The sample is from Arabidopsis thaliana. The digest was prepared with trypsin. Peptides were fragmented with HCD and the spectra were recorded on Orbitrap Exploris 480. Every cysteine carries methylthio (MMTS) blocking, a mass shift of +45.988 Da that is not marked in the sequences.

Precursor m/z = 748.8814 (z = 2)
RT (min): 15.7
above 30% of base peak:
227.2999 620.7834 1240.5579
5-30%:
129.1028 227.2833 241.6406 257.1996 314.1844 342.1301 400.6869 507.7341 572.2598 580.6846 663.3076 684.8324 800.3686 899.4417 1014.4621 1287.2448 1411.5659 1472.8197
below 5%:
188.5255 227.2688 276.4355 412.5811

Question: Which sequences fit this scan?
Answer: KKPEDVHSSENAR (90%)

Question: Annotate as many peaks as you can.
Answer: y6 at 663.31 | y7 at 800.37 | y7++ at 400.69 | y8 at 899.44 | y9 at 1014.46 | y9++ at 507.73 | y10++ at 572.26 | y11 at 1240.56 | y11++ at 620.78 | y12++ at 684.83 | b2 at 257.20 | internal PED at 342.13